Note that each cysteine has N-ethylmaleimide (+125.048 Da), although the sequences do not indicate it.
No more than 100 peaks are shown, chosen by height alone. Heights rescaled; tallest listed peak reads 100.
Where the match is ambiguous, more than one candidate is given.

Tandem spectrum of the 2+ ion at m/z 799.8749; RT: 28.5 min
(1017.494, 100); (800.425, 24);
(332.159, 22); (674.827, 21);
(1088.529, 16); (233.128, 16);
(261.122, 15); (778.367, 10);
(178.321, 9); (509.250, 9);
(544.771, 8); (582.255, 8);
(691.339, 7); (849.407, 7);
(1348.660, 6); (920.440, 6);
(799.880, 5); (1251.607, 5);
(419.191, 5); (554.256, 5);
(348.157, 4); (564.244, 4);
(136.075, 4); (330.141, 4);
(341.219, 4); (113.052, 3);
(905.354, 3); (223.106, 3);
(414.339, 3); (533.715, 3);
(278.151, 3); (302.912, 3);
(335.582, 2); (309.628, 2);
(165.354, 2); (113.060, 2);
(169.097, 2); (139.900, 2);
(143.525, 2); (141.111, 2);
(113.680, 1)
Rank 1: YSPYAPAASGSGSGAGAK (0.90)
Molecular formula: C69H103N19O25
Precursor error: -1.3 ppm
Species: Rhodotorula toruloides
Order not shown by the fragments: Y1-S2, G10-K18
Identified fragments: 136.08 imm Y; 169.10 AP internal; 223.11 a2; 233.13 PY-CO internal; 261.12 PY internal; 330.14 b3-H2O; 332.16 PYA internal; 348.16 b3; 419.19 SPYA internal; 509.25 y13^2+; 544.77 y14^2+; 554.26 a5; 564.24 b5-H2O; 582.26 b5; 674.83 y16^2+; 691.34 y9; 778.37 y10; 799.88 precursor^2+; 849.41 y11; 920.44 y12; 1017.49 y13; 1088.53 y14; 1251.61 y15; 1348.66 y16

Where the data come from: The study's record names Yarrowia lipolytica and Rhodotorula toruloides. Peptides were generated by digestion with trypsin. How were the ions fragmented? By HCD.